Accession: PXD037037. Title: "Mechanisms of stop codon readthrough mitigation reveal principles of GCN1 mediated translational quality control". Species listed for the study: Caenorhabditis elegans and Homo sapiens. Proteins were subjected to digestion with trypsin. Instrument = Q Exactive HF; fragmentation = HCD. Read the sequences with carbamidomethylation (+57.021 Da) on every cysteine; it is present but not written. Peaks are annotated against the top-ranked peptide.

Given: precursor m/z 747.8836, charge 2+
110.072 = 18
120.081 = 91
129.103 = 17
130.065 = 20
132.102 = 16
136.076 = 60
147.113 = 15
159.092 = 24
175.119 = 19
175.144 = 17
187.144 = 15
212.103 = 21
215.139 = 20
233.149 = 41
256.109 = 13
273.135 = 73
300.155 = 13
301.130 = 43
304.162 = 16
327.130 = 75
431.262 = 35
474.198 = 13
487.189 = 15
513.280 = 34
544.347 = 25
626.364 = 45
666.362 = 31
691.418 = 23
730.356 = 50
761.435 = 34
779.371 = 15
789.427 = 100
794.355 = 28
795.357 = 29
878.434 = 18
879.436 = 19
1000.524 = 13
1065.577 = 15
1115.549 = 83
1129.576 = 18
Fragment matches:
y1 +I	132.102
y2 +T	233.149
b4	513.280
b5 +I	626.364
b6 +Y	789.427
b8 +PN	1000.524
b9 +D	1115.549
y2-H2O	215.139
a6	761.435
int(PND)	327.130
int(PNDF)	474.198
F immonium	120.081
Y immonium	136.076
Proposed peptides:
* VRQEIYPNDFTI (confidence 99%)
Molecular formula: C68H103N17O21
Matched intensity: 49%
Bond coverage: 7 of 11
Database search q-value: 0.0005
Protein: CaDmium Responsive (cdr-2, G5ECX9)
Position in protein: 267-278
Order taken from the database: V1-E4, P7-N8